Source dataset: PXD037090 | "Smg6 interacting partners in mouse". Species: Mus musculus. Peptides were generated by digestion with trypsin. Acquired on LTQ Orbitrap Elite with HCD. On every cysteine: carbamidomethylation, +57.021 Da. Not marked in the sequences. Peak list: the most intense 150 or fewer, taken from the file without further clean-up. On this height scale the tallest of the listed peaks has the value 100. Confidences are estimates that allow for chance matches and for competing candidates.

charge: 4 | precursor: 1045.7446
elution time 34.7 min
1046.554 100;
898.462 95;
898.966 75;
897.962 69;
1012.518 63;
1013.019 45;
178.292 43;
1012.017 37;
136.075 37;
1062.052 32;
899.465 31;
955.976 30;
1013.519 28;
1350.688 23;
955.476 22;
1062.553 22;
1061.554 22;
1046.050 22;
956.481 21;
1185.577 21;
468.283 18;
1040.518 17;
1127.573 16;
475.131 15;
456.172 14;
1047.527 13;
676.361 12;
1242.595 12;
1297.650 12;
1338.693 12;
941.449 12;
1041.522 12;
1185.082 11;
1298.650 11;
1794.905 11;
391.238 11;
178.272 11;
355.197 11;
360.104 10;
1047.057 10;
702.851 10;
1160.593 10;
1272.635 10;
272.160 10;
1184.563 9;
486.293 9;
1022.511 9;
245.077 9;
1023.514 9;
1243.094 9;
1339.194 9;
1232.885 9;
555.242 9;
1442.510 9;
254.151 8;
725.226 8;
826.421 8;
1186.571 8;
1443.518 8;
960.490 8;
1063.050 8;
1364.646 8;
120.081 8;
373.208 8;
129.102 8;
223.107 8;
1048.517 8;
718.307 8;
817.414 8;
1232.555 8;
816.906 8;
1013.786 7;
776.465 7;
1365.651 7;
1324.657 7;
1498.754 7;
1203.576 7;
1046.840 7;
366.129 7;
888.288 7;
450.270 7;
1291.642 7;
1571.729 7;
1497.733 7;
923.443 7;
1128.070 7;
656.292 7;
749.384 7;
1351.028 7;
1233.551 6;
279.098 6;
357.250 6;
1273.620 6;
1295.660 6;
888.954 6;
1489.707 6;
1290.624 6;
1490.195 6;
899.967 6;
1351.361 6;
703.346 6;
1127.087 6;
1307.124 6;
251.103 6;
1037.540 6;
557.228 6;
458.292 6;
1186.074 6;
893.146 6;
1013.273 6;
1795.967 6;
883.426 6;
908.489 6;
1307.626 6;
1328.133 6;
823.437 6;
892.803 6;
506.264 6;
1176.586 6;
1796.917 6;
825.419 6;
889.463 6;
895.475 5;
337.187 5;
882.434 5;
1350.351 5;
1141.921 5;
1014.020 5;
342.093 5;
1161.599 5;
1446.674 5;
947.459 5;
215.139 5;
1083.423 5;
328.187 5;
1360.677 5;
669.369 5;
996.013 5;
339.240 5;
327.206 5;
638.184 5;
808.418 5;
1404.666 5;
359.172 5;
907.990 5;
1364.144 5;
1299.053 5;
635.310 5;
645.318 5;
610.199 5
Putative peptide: LGTITPDGADVYSYDEDDMVLDPSLAEHLSHFGIDMLK, 95%
Calculated monoisotopic mass: 4178.9340 Da
Intensity explained: 59%
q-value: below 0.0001
Protein: Ubiquitin carboxyl-terminal hydrolase 5 (Usp5, P56399)
Position in protein: 248-285
Measured neutral mass: 4178.949 Da
Fragment annotation:
mz,ion
120.081,imm(F)
129.102,y1-H2O
136.075,imm(Y)
254.151,b3-H2O
272.160,b3
328.187,int(VLD)
342.093,int(DED-H2O)
360.104,int(DED)
366.129,int(SYD)
373.208,int(GTIT)
391.238,y3
456.172,int(PDGAD)
468.283,b5-H2O
475.131,int(DEDD)
486.293,b5
506.264,y4
555.242,int(PDGADV)
635.310,int(PSLAEH)
676.361,y6
749.384,y13²⁺
808.418,b9-H2O
823.437,y7
826.421,b9
888.954,y16-H2O²⁺
889.463,y16-H2O²⁺ isotope
897.962,y16²⁺
898.462,y16²⁺ isotope
898.966,y16²⁺ 2nd isotope
899.465,y16²⁺ 3rd isotope
923.443,b10-H2O
941.449,b10
955.476,y17²⁺
955.976,y17²⁺ isotope
956.481,y17²⁺ 2nd isotope
960.490,y8
1012.017,y18²⁺
1012.518,y18²⁺ isotope
1013.019,y18²⁺ 2nd isotope
1013.519,y18²⁺ 3rd isotope
1022.511,b11-H2O
1023.514,b11-H2O isotope
1040.518,b11
1041.522,b11 isotope
1047.527,y9
1061.554,y19²⁺
1062.052,y19²⁺ isotope
1062.553,y19²⁺ 2nd isotope
1063.050,y19²⁺ 3rd isotope
1127.087,y20²⁺
1160.593,y10
1161.599,y10 isotope
1184.563,y21²⁺
1185.577,b12-H2O
1186.571,b12-H2O isotope
1203.576,b12
1272.635,b13-H2O
1290.624,b13
1297.650,y11
1298.650,y11 isotope
1364.144,y24²⁺
1364.646,y24²⁺ isotope
1497.733,y13
1794.905,y16